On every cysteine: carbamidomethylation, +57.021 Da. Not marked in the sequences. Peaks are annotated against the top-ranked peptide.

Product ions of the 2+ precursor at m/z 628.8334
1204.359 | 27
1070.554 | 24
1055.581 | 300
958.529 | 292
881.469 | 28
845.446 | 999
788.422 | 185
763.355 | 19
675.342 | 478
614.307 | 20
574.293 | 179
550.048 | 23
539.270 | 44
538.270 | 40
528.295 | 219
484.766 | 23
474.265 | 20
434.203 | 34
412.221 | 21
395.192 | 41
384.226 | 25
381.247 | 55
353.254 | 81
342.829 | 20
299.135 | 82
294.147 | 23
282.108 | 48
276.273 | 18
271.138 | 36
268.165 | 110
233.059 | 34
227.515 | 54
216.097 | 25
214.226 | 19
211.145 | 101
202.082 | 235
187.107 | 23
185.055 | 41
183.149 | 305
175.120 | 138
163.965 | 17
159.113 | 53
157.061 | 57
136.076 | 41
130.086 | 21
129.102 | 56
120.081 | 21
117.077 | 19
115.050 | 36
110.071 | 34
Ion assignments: 175.120: y1 +R, 574.293: y5, 675.342: y6 +T, 788.422: y7 +I, 845.446: y8 +G, 958.529: y9 +L, 1055.581: y10 +P, 528.295: y10^2, 202.082: b2 +SN, 299.135: b3 +P, 412.221: b4 +L, 185.055: b2-NH3, 282.108: b3-NH3, 395.192: b4-NH3, 271.138: a3, 384.226: a4, 183.149: int PL-CO, 211.145: int PL, 268.165: int PLG, 381.247: int PLGI
Peptide call: SNPLGITGNLDR, very strong, 99%
Elemental formula: C52H89N17O19
Calculated monoisotopic mass: 1255.6521 Da
Intensity explained: 80%
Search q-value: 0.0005
Residues the ladder does not order: S1-N2, G8-D11

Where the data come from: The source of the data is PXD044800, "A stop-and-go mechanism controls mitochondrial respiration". The biological source of the sample is Saccharomyces cerevisiae. Sample details: material: mitochondria. Enzyme: trypsin. Data were collected on Orbitrap Exploris 480.